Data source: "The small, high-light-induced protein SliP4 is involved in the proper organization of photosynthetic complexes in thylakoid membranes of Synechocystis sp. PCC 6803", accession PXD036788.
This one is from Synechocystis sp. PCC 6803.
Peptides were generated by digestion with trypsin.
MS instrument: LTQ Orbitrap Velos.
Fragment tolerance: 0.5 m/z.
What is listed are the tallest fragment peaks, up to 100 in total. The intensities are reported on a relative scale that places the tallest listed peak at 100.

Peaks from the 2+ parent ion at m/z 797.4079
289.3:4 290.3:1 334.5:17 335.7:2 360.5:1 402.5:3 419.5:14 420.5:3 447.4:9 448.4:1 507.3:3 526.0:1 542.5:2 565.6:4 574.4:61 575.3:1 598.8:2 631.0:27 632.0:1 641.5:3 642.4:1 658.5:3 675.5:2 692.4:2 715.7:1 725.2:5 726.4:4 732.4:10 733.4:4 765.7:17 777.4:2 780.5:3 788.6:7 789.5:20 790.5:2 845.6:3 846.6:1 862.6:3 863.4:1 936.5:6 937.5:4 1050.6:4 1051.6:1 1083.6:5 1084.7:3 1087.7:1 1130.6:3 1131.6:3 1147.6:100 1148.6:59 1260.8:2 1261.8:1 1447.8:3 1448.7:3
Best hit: YGLLPNFGPGAM[Oxidation]NVK [99%]
Theoretical neutral mass: 1592.8021 Da | Error: -0.5 ppm | Explained intensity: 78% | Protein match: NAD(P)H-quinone oxidoreductase chain 5 (ndhF, Q55429) | Residues: 473-487 | Protein's organism: Synechocystis sp. | Specificity: one end was not made by the enzyme | Residues whose order the peaks leave open: Y1-L3, P9-A11, M12-V14
Annotation: 507.3 -> y4; 732.4 -> y7 +PGA; 789.5 -> y8 +G; 936.5 -> y9 +F; 1050.6 -> y10 +N; 1147.6 -> y11 +P; 574.4 -> y11 2+; 631.0 -> y12 2+ +L; 447.4 -> b4; 658.5 -> b6 +PN; 862.6 -> b8 +FG; 1447.8 -> b14; 1130.6 -> y11-NH3; 641.5 -> b6-NH3; 845.6 -> b8-NH3; 419.5 -> a4; 448.4 -> b4 M+1; 642.4 -> b6-NH3 M+1; 733.4 -> y7 M+1; 790.5 -> y8 M+1; 846.6 -> b8-NH3 M+1; 863.4 -> b8 M+1; 937.5 -> y9 M+1; 1051.6 -> y10 M+1; 1148.6 -> y11 M+1; 1448.7 -> b14 M+1